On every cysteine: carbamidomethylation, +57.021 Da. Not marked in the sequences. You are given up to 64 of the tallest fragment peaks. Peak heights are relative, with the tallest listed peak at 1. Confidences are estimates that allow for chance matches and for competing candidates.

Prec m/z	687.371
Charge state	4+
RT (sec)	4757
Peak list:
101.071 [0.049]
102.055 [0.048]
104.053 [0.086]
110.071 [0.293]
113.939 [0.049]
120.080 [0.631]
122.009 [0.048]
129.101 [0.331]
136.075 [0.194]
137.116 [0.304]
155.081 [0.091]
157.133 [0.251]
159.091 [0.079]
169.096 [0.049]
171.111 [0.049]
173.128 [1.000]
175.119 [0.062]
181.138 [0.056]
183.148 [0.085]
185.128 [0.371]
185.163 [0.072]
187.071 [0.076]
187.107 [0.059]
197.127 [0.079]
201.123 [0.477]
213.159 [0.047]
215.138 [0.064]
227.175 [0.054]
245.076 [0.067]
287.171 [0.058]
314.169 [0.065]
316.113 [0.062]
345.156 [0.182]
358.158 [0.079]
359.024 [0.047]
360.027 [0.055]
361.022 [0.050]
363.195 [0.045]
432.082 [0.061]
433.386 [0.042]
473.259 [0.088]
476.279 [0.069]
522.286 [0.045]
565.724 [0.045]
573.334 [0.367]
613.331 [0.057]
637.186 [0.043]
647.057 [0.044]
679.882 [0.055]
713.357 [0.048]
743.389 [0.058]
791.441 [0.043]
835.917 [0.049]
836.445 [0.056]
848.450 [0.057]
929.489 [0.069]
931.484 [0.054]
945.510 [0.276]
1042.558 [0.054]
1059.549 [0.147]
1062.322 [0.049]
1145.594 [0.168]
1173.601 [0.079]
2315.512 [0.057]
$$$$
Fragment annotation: 104.053 = imm M | 110.071 = imm H | 120.080 = imm F | 157.133 = a2 | 175.119 = y1 | 185.128 = b2 | 287.171 = y5^2 | 345.156 = int(VNM) | 363.195 = y3 | 473.259 = y9^2 | 476.279 = y4 | 573.334 = y5 | 679.882 = b12-NH3^2 | 791.441 = y7 | 848.450 = y8 | 945.510 = y9 | 1042.558 = b18-H2O^2 | 1059.549 = y18^2
Possible identities:
1. LAVNMVPFPRLHFFMPGFAPLTSR isolated at M+1 (90%)
PTMs: none | Molecular formula: C131H197N33O28S2 | Cleavages seen: 9 of 23 | Neutral mass: 2745.455 Da (M+1 peak)

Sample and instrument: This one is from Homo sapiens. Sample details: material: cell lysate; method: SILAC, Q Exactive; silac pair: MCF-10A vs MCF-7. Proteolysis: trypsin. Note that fragmentation was by HCD.